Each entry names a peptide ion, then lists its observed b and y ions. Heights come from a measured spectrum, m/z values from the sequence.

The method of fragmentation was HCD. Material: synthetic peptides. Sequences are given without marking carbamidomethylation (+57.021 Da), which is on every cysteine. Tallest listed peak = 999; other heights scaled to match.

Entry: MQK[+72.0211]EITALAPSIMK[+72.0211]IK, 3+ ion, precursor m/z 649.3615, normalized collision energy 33
874.434 [999] (b7)
589.265 [445] (b4)
460.222 [401] (b3)
460.313 [381] (y3)
260.106 [290] (b2)
402.202 [280] (b6^2)
702.349 [277] (b5)
803.397 [276] (b6)
147.113 [247] (y1)
437.721 [106] (b7^2)
987.518 [84] (b8)
260.197 [57] (y2)

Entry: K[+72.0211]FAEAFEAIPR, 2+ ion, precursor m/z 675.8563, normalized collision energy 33
1003.521 [999] (y9)
932.484 [369] (y8)
803.441 [366] (y7)
272.172 [307] (y2)
1150.589 [282] (y10)
419.229 [279] (b3)
175.119 [230] (y1)
732.404 [215] (y6)
348.192 [195] (b2)
456.293 [127] (y4)
585.336 [108] (y5)
385.256 [39] (y3)
548.271 [38] (b4)
448.213 [16] (b7^2)

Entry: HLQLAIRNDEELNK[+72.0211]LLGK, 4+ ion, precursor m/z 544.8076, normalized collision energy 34
660.339 [999] (b11^2)
204.134 [708] (y2)
251.150 [669] (b2)
595.817 [569] (b10^2)
744.461 [559] (y6)
317.218 [494] (y3)
531.296 [403] (b9^2)
430.302 [346] (y4)
630.419 [312] (y5)
773.902 [262] (b13^2)
379.209 [210] (b3)
147.113 [190] (y1)
582.976 [190] (b14^3)
492.293 [183] (b4)
716.881 [157] (b12^2)
857.545 [104] (y7)
563.330 [95] (b5)
873.960 [68] (b14^2)
1319.670 [45] (b11)
372.734 [44] (y6^2)
676.414 [37] (b6)
1061.585 [34] (b9)
1546.797 [32] (b13)
1190.628 [32] (b10)
473.783 [30] (b8^2)
315.713 [27] (y5^2)
416.761 [26] (b7^2)
282.169 [24] (b5^2)
429.276 [21] (y7^2)
986.588 [20] (y8)
1432.754 [15] (b12)

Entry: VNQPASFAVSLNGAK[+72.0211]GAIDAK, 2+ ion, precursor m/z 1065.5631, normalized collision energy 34
1216.653 [999] (y12)
574.320 [663] (y6)
1315.722 [518] (y13)
214.119 [457] (b2)
147.113 [427] (y1)
902.494 [423] (y9)
1016.537 [404] (y10)
1129.621 [340] (y11)
1386.759 [324] (y14)
774.436 [310] (y7)
342.177 [304] (b3)
218.150 [272] (y2)
333.177 [264] (y3)
1788.949 [226] (y18)
517.298 [197] (y5)
845.473 [139] (y8)

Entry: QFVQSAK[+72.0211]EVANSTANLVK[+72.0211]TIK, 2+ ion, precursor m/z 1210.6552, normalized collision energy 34
561.361 [999] (y4)
1331.753 [796] (y12)
375.203 [632] (b3)
276.134 [537] (b2)
1260.716 [482] (y11)
1559.864 [437] (y14)
1430.821 [398] (y13)
660.429 [377] (y5)
1146.673 [320] (y10)
887.556 [291] (y7)
361.245 [269] (y3)
1759.980 [240] (y15)
773.513 [215] (y6)
1059.641 [209] (y9)
147.113 [180] (y1)
1918.049 [145] (y17)
990.489 [133] (b8)
958.593 [121] (y8)
1831.017 [114] (y16)
260.197 [112] (y2)
503.261 [96] (b4)
661.330 [86] (b6)
590.293 [59] (b5)
861.446 [56] (b7)

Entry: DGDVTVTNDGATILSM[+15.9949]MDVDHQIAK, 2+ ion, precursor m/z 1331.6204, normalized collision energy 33
288.083 [999] (b3)
596.352 [619] (y5)
488.199 [455] (b5)
387.151 [444] (b4)
711.378 [325] (y6)
1617.797 [281] (y14)
810.447 [270] (y7)
1290.582 [244] (y11)
459.293 [207] (y4)
1056.514 [198] (y9)
147.113 [196] (y1)
587.267 [193] (b6)
1403.666 [167] (y12)
688.315 [161] (b7)
173.056 [149] (b2)
218.150 [148] (y2)

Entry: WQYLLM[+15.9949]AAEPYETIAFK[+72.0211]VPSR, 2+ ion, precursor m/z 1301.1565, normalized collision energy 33
1479.784 [999] (y12)
315.145 [565] (b2)
359.204 [414] (y3)
478.208 [262] (b3)
1679.864 [238] (y14)
1608.827 [225] (y13)
1750.901 [179] (y15)
876.494 [168] (y7)
458.272 [163] (y4)
1090.625 [143] (y9)
175.119 [126] (y1)
805.457 [122] (y6)
658.388 [115] (y5)
989.578 [66] (y8)
591.293 [64] (b4)
1219.668 [62] (y10)
1382.731 [45] (y11)
704.377 [23] (b5)
262.151 [16] (y2)
922.449 [16] (b7)
1897.936 [13] (y16)
993.486 [13] (b8)

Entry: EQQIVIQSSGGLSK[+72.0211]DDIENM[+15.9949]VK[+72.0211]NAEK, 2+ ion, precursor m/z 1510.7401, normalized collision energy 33
386.167 [999] (b3)
499.251 [804] (b4)
598.320 [617] (b5)
661.352 [505] (y5)